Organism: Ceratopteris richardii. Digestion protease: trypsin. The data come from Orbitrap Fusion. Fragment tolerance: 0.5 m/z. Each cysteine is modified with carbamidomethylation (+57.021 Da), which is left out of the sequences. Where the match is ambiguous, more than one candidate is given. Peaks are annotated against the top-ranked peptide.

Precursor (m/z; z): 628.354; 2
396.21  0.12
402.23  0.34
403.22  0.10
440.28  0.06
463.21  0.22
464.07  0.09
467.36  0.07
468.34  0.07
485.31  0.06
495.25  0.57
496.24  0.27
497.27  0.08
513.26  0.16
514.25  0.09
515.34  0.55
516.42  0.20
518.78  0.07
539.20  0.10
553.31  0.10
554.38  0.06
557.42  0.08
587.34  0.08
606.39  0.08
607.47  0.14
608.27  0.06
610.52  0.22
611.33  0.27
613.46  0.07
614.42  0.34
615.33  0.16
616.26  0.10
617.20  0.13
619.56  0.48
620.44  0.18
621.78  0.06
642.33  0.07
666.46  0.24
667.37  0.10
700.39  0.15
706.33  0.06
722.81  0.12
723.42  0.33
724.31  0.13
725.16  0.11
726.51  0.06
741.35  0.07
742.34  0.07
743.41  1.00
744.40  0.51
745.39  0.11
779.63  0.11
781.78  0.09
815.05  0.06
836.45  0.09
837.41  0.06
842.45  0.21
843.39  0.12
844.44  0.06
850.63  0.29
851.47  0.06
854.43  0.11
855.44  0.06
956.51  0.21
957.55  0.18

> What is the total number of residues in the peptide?
Number of residues: 11.

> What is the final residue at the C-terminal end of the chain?
Arginine, i.e. R.

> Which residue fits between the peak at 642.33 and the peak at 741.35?
The two peaks differ by 99.02; this matches valine (V), residue mass 99.07.

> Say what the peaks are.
[(402.23, "y3 +NLR"), (515.34, "y4 +I"), (614.42, "y5 +V"), (743.41, "y6 +E"), (842.45, "y7 +V"), (956.51, "y8 +N"), (513.26, "b5"), (642.33, "b6 +E"), (741.35, "b7 +V"), (854.43, "b8 +I"), (396.21, "b4-H2O"), (495.25, "b5-H2O"), (723.42, "b7-H2O"), (836.45, "b8-H2O"), (485.31, "a5"), (619.56, "precursor-H2O(2+)"), (403.22, "y3+i"), (516.42, "y4+i"), (615.33, "y5+i"), (744.40, "y6+i"), (843.39, "y7+i"), (855.44, "b8+i")]

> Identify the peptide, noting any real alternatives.
EGINVEVINLR, 99%

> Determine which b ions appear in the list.
b5, b6, b7 and b8.

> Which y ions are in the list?
y3, y4, y5, y6, y7 and y8.

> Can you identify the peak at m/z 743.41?
Peak m/z 743.41 -> y6: the last 6 residues (EVINLR), charge 1+.